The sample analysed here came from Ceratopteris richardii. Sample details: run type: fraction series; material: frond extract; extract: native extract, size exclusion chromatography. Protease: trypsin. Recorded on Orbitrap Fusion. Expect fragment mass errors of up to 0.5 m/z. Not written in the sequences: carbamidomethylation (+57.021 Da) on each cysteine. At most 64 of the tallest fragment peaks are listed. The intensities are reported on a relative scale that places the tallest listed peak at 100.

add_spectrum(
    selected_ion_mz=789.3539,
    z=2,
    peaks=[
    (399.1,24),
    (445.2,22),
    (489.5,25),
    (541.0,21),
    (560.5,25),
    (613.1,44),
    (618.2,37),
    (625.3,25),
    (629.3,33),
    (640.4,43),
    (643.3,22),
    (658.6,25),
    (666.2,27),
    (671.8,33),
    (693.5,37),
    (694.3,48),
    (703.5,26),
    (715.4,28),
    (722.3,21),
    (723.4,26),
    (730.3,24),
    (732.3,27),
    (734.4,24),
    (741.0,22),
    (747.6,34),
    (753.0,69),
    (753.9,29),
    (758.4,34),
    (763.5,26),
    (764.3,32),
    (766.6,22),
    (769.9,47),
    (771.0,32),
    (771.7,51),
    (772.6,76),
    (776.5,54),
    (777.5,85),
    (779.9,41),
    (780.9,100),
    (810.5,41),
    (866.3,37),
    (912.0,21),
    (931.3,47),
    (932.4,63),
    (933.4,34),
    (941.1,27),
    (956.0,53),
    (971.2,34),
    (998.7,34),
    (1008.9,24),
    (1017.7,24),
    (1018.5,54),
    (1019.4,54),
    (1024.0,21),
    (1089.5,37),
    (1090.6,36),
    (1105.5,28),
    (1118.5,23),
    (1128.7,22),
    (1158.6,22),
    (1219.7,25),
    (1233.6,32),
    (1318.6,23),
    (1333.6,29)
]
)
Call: MEVEASPSAADIDDK (prob. 90%)
Mods: none; Theoretical neutral mass: 1576.6927 Da; Precursor error: +0.4 ppm; Explained intensity: 11%; Cleavages seen: 4 of 14; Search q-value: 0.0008; Protein's organism: Ceratopteris richardii; Measured neutral mass: 1576.693 Da; Order not shown by the fragments: M1-E4, P7-S8, A9-K15
What each peak is:
1018.5	y10
931.3	y9
1089.5	y11
747.6	y7
629.3	b6-H2O
560.5	b5
730.3	y7-NH3